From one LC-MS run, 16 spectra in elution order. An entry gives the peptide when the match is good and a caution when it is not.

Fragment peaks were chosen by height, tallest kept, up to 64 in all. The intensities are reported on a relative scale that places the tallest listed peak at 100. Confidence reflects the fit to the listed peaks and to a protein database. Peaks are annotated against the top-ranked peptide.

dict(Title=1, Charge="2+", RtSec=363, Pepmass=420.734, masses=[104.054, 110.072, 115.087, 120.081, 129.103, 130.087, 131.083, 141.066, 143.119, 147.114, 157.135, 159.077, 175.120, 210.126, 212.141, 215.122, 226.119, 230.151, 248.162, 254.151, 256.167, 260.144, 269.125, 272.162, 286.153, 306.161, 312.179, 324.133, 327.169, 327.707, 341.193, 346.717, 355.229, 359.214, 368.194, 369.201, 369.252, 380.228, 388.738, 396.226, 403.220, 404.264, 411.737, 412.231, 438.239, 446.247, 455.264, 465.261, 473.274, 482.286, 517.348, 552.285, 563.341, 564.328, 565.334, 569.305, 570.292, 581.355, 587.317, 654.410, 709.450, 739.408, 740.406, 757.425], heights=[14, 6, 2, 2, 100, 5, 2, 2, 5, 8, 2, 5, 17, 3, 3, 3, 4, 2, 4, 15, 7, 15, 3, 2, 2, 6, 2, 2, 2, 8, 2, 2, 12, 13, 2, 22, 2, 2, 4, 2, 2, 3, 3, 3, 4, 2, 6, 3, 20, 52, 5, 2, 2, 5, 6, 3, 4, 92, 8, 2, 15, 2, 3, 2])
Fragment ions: {"y1": 147.114, "y2": 248.162, "y4": 473.274, "y5": 587.317, "y7": 757.425, "b2": 141.066, "b3": 254.151, "b4": 368.194, "y1-H2O": 129.103, "y1-NH3": 130.087, "y2-H2O": 230.151, "y4-H2O": 455.264, "y5-H2O": 569.305, "y5-NH3": 570.292, "y7-H2O": 739.408}
Possible peptides:
1) T(-h2o)GLNPQTK - highly likely, 85%
2) other - less likely, 15%
Explained intensity: 32%

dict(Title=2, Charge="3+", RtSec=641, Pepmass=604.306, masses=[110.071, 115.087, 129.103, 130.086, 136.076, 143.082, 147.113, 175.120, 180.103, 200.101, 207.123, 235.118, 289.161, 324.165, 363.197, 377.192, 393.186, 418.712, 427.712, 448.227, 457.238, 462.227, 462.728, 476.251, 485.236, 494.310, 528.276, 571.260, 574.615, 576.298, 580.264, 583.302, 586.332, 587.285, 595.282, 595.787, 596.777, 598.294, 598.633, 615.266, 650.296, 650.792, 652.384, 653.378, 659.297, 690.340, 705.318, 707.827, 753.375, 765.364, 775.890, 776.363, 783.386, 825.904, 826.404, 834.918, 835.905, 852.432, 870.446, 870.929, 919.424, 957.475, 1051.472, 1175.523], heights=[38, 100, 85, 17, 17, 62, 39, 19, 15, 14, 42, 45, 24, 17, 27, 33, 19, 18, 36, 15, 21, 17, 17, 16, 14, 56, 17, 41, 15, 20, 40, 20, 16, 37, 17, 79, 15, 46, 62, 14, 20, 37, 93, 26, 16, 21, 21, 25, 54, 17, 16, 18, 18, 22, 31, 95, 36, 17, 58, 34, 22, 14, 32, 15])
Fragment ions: {"y1": 147.113, "y4": 494.310, "y6": 652.384, "y7": 870.446, "y8": 957.475, "y10++": 598.294, "y14++": 834.918, "b2": 143.082, "b3": 200.101, "b7": 753.375, "b7++": 377.192, "b8++": 427.712, "b10++": 580.264, "b12++": 659.297, "b13++": 707.827, "b14++": 776.363, "y1-H2O": 129.103, "y1-NH3": 130.086, "y7-H2O": 852.432, "y14-H2O++": 825.904, "y14-NH3++": 826.404, "b8-H2O++": 418.712, "b9-H2O++": 462.227, "b9-NH3++": 462.728, "b10-H2O++": 571.260, "b11-NH3++": 615.266, "b12-H2O++": 650.296, "b12-NH3++": 650.792, "a2": 115.087, "prec-NH3+++": 598.633, "int PH-CO": 207.123, "int PH": 235.118, "int SAPH": 393.186, "int AGYR": 448.227, "H immonium": 110.071, "Y immonium": 136.076}
Possible peptides:
1) AAGYRPHTSW(diox)SAPHIK - highly likely, 90%
Explained intensity: 68%

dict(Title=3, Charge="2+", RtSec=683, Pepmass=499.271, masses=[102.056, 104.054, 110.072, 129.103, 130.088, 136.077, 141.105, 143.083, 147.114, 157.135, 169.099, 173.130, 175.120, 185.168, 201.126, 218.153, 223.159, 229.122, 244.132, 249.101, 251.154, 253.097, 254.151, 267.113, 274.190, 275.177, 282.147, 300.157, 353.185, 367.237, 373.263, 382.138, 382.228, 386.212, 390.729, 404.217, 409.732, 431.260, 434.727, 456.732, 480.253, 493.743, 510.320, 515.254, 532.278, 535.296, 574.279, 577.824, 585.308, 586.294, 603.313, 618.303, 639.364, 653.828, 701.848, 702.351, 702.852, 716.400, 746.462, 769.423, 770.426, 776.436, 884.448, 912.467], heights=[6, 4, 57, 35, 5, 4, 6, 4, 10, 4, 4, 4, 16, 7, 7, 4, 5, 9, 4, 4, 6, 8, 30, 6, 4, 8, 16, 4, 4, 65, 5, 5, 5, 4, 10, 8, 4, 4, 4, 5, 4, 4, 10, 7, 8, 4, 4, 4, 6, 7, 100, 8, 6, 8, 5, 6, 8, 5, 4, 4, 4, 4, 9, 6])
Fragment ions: {"y1": 147.114, "y2": 218.153, "y3": 275.177, "y4": 404.217, "y5": 532.278, "y6": 603.313, "y7": 716.400, "y9": 884.448, "b3": 282.147, "y1-H2O": 129.103, "y1-NH3": 130.088, "y2-NH3": 201.126, "y5-NH3": 515.254, "y6-H2O": 585.308, "y6-NH3": 586.294, "y8-H2O": 769.423, "a3": 254.151, "int D(-h2o)ALA": 353.185, "E immonium": 102.056}
Possible peptides:
1) LD(-h2o)ALAQEGAK - about even, 40%
2) other - about even, 60%

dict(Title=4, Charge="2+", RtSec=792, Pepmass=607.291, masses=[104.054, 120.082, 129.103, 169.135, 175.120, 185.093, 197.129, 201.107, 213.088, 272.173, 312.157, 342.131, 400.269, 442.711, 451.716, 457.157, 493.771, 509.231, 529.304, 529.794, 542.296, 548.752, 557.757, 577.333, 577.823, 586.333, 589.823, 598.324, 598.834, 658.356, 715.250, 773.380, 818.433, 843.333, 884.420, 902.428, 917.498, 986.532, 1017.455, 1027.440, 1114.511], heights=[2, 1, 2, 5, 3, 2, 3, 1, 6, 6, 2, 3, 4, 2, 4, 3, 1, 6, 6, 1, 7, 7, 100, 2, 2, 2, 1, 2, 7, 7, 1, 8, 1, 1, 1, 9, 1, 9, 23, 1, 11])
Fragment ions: {"y1": 175.120, "y2": 272.173, "y3": 400.269, "y5": 658.356, "y6": 773.380, "y7": 902.428, "y7++": 451.716, "y8": 1017.455, "y8++": 509.231, "y9": 1114.511, "y9++": 557.757, "b2": 197.129, "b3": 312.157, "y7-H2O": 884.420, "y7-H2O++": 442.711, "y9-H2O++": 548.752, "a2": 169.135, "int PD-CO": 185.093, "int PD": 213.088, "int PDE": 342.131, "int PDED": 457.157, "int PDEDEE": 715.250}
Possible peptides:
1) VPDEDEEKPR - almost certain, 99%
Explained intensity: 81%

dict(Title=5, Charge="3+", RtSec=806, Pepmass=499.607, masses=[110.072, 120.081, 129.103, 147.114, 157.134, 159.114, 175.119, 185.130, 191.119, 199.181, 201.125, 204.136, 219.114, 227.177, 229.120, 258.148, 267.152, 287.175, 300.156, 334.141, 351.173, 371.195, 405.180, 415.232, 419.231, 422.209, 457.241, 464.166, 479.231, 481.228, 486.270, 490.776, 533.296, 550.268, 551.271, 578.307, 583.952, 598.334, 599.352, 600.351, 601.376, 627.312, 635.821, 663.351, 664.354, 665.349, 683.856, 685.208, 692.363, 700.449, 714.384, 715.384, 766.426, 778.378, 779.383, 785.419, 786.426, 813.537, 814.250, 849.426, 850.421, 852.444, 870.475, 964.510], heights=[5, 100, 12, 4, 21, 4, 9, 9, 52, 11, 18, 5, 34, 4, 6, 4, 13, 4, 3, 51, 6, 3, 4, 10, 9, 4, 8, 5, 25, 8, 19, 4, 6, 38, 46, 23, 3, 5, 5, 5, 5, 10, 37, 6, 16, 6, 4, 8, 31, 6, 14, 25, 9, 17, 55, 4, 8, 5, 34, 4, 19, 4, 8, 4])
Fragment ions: {"y1": 175.119, "y3": 533.296, "y3++": 267.152, "y6++": 457.241, "y8++": 578.307, "y9++": 635.821, "y10++": 692.363, "b2": 227.177, "b8": 964.510, "y9-NH3++": 627.312, "y10-NH3++": 683.856, "a2": 199.181, "H immonium": 110.072}
Possible peptides:
1) ILDLEHKDW(ox)RR - more likely than not, 65%
2) other - less likely, 35%

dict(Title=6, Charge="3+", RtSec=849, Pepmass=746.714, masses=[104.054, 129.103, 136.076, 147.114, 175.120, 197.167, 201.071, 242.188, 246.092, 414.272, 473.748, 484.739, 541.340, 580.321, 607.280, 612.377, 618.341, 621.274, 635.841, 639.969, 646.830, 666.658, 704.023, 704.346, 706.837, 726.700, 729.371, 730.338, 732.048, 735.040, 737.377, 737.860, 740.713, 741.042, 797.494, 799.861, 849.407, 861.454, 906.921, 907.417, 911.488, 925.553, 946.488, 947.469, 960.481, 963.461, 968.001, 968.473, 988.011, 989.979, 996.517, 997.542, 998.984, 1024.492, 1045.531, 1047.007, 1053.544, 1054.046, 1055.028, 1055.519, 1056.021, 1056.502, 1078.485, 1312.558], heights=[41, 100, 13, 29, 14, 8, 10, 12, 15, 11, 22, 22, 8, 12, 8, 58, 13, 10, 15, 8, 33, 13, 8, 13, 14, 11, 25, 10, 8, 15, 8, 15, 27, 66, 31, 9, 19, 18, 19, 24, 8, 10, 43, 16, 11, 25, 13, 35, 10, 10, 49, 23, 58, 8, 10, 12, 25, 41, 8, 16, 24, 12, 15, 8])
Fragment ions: {"y1": 147.114, "y4": 414.272, "y6": 612.377, "y8": 797.494, "y9": 925.553, "y11++": 580.321, "y15++": 861.454, "y17++": 968.001, "y18++": 996.517, "y19++": 1053.544, "b2": 246.092, "b8": 963.461, "b9": 1078.485, "b10++": 621.274, "b11": 1312.558, "y1-H2O": 129.103, "y2-H2O": 242.188, "y18-NH3++": 988.011, "prec-NH3+++": 740.713, "M immonium": 104.054, "Y immonium": 136.076, "prec-NH3+++ 13C": 741.042, "y19++ 13C": 1054.046}
Possible peptides:
1) MNGNVYRQDYAQGKPTGPLK selected as M+1 - highly likely, 90%
Explained intensity: 49%

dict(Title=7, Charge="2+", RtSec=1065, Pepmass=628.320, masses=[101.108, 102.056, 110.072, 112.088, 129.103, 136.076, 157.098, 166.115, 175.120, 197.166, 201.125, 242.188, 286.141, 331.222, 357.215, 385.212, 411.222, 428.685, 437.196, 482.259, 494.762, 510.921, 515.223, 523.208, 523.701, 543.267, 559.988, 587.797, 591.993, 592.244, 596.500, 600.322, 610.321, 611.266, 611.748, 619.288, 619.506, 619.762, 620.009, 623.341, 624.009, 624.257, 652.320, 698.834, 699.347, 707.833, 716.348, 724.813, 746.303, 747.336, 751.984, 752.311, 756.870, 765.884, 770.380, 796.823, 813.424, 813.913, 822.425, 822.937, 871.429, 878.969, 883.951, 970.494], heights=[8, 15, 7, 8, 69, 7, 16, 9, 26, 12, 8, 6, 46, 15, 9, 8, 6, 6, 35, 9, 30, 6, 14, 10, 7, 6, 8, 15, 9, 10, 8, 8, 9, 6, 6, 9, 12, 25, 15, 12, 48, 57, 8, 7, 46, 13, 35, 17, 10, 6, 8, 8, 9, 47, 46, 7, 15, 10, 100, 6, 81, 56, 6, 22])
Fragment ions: {"y1": 175.120, "y5": 515.223, "y7": 699.347, "y8": 770.380, "y9": 871.429, "y10": 970.494, "b2": 157.098, "b3": 286.141, "b4": 385.212, "b7-H2O": 610.321, "a2": 129.103, "a4": 357.215, "E immonium": 102.056, "R-NH3 immonium": 112.088}
Possible peptides:
1) VGEVTAALN(-nh3)GEGR - more likely than not, 70%
2) other - less likely, 30%

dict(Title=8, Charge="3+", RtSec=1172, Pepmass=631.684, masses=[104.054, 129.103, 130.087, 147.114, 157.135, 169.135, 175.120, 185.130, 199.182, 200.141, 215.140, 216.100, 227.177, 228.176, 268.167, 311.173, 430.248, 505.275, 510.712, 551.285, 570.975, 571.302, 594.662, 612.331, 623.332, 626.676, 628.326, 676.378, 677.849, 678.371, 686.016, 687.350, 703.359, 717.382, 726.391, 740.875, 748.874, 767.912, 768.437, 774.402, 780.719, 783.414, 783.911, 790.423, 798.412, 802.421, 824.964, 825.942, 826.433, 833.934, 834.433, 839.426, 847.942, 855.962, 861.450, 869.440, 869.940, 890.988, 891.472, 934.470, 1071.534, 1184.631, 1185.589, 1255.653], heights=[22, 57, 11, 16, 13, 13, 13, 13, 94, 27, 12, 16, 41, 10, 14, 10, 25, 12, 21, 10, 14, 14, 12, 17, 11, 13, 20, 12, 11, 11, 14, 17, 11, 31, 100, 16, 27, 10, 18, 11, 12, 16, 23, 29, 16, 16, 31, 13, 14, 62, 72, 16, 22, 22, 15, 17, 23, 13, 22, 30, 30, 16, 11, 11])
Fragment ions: {"y1": 147.114, "y4": 505.275, "y8": 934.470, "y9": 1071.534, "y11": 1255.653, "y11++": 628.326, "y13++": 726.391, "y14++": 783.414, "y15++": 833.934, "b2": 227.177, "y1-H2O": 129.103, "y1-NH3": 130.087, "y3-H2O": 430.248, "y13-H2O++": 717.382, "y14-H2O++": 774.402, "a2": 199.182, "int PVA": 268.167, "int NPV": 311.173, "y14++ 13C": 783.911, "y15++ 13C": 834.433}
Possible peptides:
1) LLTNPVALHGDEKGW(ox)VK - more likely than not, 70%
2) other - less likely, 30%

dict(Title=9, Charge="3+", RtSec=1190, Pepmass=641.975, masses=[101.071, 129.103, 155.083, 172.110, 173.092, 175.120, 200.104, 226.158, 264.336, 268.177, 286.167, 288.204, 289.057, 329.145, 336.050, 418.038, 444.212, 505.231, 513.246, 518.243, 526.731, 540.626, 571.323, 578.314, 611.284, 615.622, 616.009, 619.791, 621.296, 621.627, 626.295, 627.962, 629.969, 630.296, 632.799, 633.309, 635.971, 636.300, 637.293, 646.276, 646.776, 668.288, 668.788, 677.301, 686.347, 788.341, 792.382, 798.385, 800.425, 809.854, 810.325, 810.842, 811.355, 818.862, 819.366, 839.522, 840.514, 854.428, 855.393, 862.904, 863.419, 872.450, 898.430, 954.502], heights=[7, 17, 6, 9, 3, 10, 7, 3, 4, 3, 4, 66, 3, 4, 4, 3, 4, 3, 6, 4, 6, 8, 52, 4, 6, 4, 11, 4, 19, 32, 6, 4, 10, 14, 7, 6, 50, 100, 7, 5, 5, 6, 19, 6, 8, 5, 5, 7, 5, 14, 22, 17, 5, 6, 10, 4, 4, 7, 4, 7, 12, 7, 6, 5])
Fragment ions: {"y1": 175.120, "y2": 288.204, "y5": 571.323, "y5++": 286.167, "y6": 686.347, "y8": 872.450, "y14++": 798.385, "y15++": 862.904, "y16++": 898.430, "b2": 200.104, "b3": 329.145, "b9++": 526.731, "b11++": 619.791, "b12++": 677.301, "b15++": 818.862, "y8-H2O": 854.428, "y9-NH3": 954.502, "b12-H2O++": 668.288, "b12-NH3++": 668.788, "b15-H2O++": 809.854, "a1": 101.071, "a2": 172.110, "prec-H2O+++": 635.971, "prec-NH3+++": 636.300, "b15++ 13C": 819.366}
Possible peptides:
1) QAEVEKETVSVDPADLR with a calcium ion in place of two protons (+37.947 Da); the site is not settled - highly likely, 90%

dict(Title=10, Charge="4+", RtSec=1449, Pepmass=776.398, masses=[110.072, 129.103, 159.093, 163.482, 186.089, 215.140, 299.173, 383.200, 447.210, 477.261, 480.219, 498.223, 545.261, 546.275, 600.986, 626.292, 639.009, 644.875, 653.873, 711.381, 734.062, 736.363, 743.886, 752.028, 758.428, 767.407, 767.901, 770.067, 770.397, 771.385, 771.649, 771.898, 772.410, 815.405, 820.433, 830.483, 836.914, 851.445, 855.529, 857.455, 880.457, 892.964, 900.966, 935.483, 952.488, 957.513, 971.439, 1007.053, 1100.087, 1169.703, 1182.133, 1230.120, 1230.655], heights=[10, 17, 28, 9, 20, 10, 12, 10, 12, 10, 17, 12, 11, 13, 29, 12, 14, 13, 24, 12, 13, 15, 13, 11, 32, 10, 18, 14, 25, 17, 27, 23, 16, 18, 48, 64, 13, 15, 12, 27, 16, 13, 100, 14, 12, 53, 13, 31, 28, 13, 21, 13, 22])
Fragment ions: {"y7": 830.483, "y15++": 900.966, "y15+++": 600.986, "y16++": 957.513, "y17++": 1007.053, "y18++": 1100.087, "y20+++": 820.433, "b2": 186.089, "b3": 299.173, "y1-H2O": 129.103, "b4-NH3": 383.200, "b5-NH3": 498.223, "b6-NH3": 626.292, "prec-H2O++++": 771.649, "prec-NH3++++": 771.898, "int LT": 215.140, "int PYW": 447.210, "int PYWV": 546.275, "H immonium": 110.072, "W immonium": 159.093}
Possible peptides:
1) QGLTDQPYWVLPNHVHRDDPETTVRK selected as M+1 - highly likely, 90%
Explained intensity: 52%

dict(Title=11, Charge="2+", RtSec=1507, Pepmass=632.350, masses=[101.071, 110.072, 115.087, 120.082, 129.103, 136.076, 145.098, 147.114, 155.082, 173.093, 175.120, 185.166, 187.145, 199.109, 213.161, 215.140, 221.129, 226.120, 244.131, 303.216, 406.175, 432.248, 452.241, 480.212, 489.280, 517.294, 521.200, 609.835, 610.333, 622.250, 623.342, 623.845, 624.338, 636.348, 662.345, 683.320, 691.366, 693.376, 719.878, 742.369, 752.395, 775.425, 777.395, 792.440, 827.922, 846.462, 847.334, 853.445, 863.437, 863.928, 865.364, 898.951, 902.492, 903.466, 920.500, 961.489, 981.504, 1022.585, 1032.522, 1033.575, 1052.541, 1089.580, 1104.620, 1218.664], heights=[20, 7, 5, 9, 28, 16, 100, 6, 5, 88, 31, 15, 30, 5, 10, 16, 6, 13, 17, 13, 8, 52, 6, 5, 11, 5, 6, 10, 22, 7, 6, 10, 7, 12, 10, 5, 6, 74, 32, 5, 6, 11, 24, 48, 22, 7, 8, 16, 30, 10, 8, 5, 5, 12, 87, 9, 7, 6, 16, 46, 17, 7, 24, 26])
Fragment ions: {"y1": 175.120, "y7++": 432.248, "b2": 215.140, "b10": 1089.580, "y5-NH3": 662.345, "y6-NH3": 775.425, "y7-NH3": 846.462, "y8-NH3": 961.489, "y9-NH3": 1032.522, "a2": 187.145, "prec-H2O++": 623.342, "Q immonium": 101.071, "Y immonium": 136.076}
Possible peptides:
1) TLADAIYRGQR - more likely than not, 80%
2) other - less likely, 20%

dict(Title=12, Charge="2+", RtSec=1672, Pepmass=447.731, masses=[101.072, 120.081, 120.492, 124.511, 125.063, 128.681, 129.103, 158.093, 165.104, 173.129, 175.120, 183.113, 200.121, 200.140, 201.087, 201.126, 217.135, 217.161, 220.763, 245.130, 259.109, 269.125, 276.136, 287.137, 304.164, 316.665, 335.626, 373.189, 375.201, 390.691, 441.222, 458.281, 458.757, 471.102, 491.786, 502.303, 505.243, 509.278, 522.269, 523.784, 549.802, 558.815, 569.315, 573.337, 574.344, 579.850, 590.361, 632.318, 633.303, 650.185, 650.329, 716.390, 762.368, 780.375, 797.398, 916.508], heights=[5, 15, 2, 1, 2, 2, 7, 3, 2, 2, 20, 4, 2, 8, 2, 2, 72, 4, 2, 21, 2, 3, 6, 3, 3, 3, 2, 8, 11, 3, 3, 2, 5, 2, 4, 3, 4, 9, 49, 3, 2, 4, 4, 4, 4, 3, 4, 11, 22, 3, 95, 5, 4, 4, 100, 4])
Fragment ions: {"y1": 175.120, "y2": 304.164, "y3": 375.201, "y4": 522.269, "y5": 650.329, "y6": 797.398, "b2": 245.130, "b3": 373.189, "y1-NH3": 158.093, "y2-NH3": 287.137, "y4-NH3": 505.243, "y5-H2O": 632.318, "y5-NH3": 633.303, "y5-H2O++": 316.665, "y6-NH3": 780.375, "y6-NH3++": 390.691, "a2": 217.135, "int AE": 201.087, "int FQ": 276.136, "Q immonium": 101.072, "F immonium": 120.081}
Possible peptides:
1) PFQFAER - almost certain, 99%
Explained intensity: 80%

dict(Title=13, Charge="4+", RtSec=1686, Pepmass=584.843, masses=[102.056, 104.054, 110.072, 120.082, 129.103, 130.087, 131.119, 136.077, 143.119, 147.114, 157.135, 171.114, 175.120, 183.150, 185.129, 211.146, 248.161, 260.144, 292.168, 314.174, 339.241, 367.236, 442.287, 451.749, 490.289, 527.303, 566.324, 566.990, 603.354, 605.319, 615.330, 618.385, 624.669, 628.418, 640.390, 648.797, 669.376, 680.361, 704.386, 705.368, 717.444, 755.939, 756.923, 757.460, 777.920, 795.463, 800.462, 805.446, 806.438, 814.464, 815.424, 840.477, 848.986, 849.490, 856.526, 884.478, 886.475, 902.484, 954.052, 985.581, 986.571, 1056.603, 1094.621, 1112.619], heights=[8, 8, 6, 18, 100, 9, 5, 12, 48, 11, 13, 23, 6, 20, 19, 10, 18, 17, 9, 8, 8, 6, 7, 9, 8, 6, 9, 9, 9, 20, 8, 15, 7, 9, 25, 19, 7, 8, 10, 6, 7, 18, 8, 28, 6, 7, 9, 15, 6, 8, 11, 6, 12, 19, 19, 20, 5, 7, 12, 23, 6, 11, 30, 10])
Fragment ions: {"y1": 147.114, "y2": 248.161, "y4": 490.289, "y5": 605.319, "y6": 704.386, "y7": 805.446, "y8": 902.484, "y8++": 451.749, "y10": 1112.619, "y14++": 800.462, "y15++": 848.986, "y15+++": 566.324, "y17++": 954.052, "b2": 171.114, "b5": 527.303, "b6": 640.390, "y1-H2O": 129.103, "y1-NH3": 130.087, "y8-H2O": 884.478, "y10-H2O": 1094.621, "y15-NH3++": 840.477, "b14-H2O++": 757.460, "a2": 143.119, "int PI-CO": 183.150, "int PI": 211.146, "int MK": 260.144, "int YK": 292.168, "int KPI": 339.241, "E immonium": 102.056, "M immonium": 104.054, "Y immonium": 136.077, "y15++ 13C": 849.490}
Possible peptides:
1) AVMKPIPT(-h2o)LYKPLPTVDLETK - more likely than not, 80%
2) other - less likely, 20%

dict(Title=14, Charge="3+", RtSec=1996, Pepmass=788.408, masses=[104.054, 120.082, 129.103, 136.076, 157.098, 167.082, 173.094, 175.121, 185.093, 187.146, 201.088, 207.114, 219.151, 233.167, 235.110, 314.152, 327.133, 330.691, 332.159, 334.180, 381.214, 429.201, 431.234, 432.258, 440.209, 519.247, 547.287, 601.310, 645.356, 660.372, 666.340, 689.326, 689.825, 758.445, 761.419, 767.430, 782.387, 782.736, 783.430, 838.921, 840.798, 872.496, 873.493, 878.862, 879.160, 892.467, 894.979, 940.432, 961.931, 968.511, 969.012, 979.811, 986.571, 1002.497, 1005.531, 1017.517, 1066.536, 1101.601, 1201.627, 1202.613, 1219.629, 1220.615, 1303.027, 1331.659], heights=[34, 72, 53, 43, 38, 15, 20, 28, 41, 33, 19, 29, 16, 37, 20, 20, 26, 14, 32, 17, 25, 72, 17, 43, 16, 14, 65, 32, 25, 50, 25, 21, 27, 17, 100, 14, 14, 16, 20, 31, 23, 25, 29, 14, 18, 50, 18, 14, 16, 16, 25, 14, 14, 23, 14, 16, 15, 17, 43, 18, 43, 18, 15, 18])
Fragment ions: {"y1": 175.121, "y5": 645.356, "y6": 758.445, "y7": 872.496, "b2": 201.088, "b9": 1002.497, "b12++": 689.326, "a2": 173.094, "M immonium": 104.054, "Y immonium": 136.076, "b12++ 13C": 689.825, "y7 13C": 873.493}
Possible peptides:
1) AEMEKKGLDPYDINIEELVR selected as M+1 - more likely than not, 80%
2) AEMEKKGLDPYDIN(deam)IEELVR - less likely, 10%
The 1 Da shift has two readings: isotope or deamidation.

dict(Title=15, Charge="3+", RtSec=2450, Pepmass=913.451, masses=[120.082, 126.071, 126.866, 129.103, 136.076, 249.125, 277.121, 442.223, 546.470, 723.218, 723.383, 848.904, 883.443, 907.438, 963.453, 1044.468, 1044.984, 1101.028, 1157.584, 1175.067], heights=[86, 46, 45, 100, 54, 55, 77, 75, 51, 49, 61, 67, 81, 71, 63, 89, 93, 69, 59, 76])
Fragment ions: {"y7": 883.443, "y7++": 442.223, "y15++": 848.904, "y18++": 1044.468, "y19++": 1101.028, "b2": 277.121, "a2": 249.125, "prec-NH3+++": 907.438, "F immonium": 120.082, "Y immonium": 136.076}
Possible peptides:
1) EFLFLYDIKMGNPNGDPDENRPR selected as M+1 - less likely, 35%
2) EFLFLYDIKMGNPN(deam)GDPDENRPR - less likely, 25%
3) other - about even, 40%
The 1 Da shift has two readings: isotope or deamidation.

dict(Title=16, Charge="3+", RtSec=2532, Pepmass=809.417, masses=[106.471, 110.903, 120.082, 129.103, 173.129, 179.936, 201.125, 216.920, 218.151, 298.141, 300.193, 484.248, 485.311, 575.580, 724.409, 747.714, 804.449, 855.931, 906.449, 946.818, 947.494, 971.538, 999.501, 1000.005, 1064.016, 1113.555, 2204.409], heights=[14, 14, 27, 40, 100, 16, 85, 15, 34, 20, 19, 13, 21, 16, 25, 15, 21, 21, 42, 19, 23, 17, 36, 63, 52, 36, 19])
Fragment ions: {"y2": 218.151, "y5": 485.311, "y16++": 855.931, "y17++": 906.449, "y19++": 999.501, "y20++": 1064.016, "y21++": 1113.555, "b2": 201.125, "b3": 300.193, "y1-H2O": 129.103, "a2": 173.129, "F immonium": 120.082, "y19++ 13C": 1000.005}
Possible peptides:
1) SIVESVTADGLNTFLEENPAVAK with a sodium ion in place of a proton (+21.982 Da); the site is not settled - about even, 40%
2) other - about even, 60%

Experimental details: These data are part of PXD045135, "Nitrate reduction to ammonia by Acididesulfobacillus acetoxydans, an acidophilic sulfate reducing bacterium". Taxon: Acididesulfobacillus acetoxydans. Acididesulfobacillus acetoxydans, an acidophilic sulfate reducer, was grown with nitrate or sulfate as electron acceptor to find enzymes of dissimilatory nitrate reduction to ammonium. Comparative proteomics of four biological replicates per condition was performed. The sample: strain: DSM 29876; material: cells; medium: anoxic basal medium with glycerol and yeast extract; time: mid-exponential phase; treatment: sulfate as electron acceptor (20 mM sulfate). Enzyme used for proteolysis: trypsin. Acquisition details: instrument Orbitrap Exploris 480, fragmentation HCD.